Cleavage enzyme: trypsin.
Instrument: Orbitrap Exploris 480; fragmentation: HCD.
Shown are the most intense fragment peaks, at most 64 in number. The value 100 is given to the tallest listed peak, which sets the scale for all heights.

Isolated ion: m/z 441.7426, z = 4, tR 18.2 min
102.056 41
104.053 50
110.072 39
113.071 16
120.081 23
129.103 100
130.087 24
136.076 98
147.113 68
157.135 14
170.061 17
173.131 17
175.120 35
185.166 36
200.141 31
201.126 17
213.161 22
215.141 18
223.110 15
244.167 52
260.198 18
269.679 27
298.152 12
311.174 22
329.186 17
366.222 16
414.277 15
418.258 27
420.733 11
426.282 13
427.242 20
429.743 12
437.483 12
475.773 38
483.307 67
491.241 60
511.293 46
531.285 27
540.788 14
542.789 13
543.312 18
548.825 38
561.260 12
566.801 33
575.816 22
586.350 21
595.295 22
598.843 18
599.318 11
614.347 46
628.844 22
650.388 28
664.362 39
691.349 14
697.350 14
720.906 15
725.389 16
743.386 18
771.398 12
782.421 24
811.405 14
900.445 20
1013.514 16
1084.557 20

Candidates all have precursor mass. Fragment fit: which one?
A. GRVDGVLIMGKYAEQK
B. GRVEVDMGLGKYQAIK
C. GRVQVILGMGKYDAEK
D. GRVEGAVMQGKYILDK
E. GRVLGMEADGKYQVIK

It is E, GRVLGMEADGKYQVIK. Looking at matched b and y ions, we get 2 for A, 2 for B, 1 for C, 1 for D and 12 for E.

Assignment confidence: 0.99
Explained peaks: 102.056 [imm E]; 104.053 [imm M]; 129.103 [y1-H2O]; 130.087 [y1-NH3]; 136.076 [imm Y]; 147.113 [y1]; 244.167 [y4++]; 260.198 [y2]; 418.258 [y7++]; 426.282 [b4]; 437.483 [parent-NH3++++]; 475.773 [y8++]; 483.307 [b5]; 511.293 [y9++]; 566.801 [y10-H2O++]; 575.816 [y10++]; 586.350 [a6]; 614.347 [b6]; 650.388 [y5]; 725.389 [b7-H2O]; 743.386 [b7]